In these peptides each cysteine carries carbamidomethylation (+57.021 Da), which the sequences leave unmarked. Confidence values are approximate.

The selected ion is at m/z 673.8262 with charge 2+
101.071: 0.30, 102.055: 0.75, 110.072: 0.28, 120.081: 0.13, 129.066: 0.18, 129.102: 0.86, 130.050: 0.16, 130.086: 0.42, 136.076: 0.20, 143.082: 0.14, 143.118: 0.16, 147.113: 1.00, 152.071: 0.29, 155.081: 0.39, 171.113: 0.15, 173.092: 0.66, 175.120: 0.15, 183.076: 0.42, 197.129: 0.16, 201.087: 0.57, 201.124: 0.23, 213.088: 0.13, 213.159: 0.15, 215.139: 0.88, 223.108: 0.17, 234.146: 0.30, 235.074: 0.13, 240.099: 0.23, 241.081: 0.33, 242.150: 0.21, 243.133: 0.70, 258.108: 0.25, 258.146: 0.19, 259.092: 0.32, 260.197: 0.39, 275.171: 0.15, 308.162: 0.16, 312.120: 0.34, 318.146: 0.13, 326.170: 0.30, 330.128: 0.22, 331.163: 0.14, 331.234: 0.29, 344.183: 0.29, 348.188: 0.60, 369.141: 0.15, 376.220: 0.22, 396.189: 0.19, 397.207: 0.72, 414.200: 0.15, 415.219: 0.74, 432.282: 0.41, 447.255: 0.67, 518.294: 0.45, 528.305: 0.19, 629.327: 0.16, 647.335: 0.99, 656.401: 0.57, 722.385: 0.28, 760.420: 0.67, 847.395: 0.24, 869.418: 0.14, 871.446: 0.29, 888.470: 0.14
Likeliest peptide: EAEEQIEAVNSK (secure)
Theoretical neutral mass: 1345.6361 Da; Intensity explained: 46%; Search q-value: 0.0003; Cleavage: one end was not made by the enzyme
Matched peaks: 101.071: Imm-Q, 102.055: a1, 129.102: y1-H2O, 130.086: y1-NH3, 147.113: y1, 173.092: a2, 183.076: b2-H2O, 201.087: b2, 234.146: y2, 312.120: b3-H2O, 330.128: b3, 331.163: y3-NH3, 348.188: y3, 414.200: int(EAVN), 447.255: y4, 518.294: y5, 629.327: y6-H2O, 647.335: y6, 760.420: y7, 871.446: y8-NH3, 888.470: y8

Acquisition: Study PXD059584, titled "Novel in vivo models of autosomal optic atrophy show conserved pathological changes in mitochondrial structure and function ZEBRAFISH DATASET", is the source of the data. Source organism: Danio rerio. The study tests how loss of Opa1, the gene behind autosomal optic atrophy, affects mitochondrial proteins in vivo, using zebrafish opa1 crispant larvae. Heads of opa1 crispant and buffer-injected control larvae at about 123 hours post fertilisation were compared by label-free proteomics. Sample conditions: material: larval heads. Digestion of the proteins employed trypsin. Instrument for these spectra: Q Exactive. Multiply charged fragments may be listed at their singly charged m/z, since the data were charge-deconvoluted.